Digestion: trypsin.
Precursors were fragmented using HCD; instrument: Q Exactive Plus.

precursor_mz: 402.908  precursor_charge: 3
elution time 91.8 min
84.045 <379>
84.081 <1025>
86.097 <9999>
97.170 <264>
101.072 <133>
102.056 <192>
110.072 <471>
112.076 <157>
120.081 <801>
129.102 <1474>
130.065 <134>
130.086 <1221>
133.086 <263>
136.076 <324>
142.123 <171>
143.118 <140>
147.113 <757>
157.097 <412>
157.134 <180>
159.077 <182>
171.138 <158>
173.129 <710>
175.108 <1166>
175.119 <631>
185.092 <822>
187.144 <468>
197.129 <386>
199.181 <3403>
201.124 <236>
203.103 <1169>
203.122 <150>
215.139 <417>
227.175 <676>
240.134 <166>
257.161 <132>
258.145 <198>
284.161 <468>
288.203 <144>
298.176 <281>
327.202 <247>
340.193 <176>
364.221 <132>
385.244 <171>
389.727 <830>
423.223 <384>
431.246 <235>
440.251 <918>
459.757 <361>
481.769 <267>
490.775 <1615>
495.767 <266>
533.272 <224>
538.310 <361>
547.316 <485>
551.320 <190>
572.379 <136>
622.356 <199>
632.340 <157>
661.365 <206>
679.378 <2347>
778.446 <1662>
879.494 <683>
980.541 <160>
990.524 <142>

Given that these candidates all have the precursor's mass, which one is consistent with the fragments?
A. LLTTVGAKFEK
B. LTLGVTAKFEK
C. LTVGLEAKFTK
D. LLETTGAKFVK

A, that is, LLTTVGAKFEK.

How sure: confident
Assigned peaks:
mz,ion
86.10,L/I immonium
199.18,a2+
679.38,y6+
778.45,y7+
490.78,y9++
129.10,y1-H2O+
130.09,y1-NH3+
203.10,internal-TT
175.11,internal-TT-CO
84.08,K-NH3 immonium
440.25,y8++
389.73,y7++
185.09,internal-TT-H2O
120.08,F immonium
147.11,y1+
173.13,internal-TV-CO
879.49,y8+
227.18,b2+
547.32,y10++
187.14,internal-LT-CO
215.14,internal-LT
157.10,internal-VG
197.13,internal-LT-H2O
423.22,y3+
84.05,E-H2O immonium
538.31,y10-H2O++
481.77,y9-H2O++
201.12,internal-TV
431.25,y8-H2O++
661.37,y6-H2O+
622.36,y5+
258.15,y2-H2O+
102.06,E immonium
551.32,y4+
340.19,y6++
980.54,y9+
257.16,internal-GAK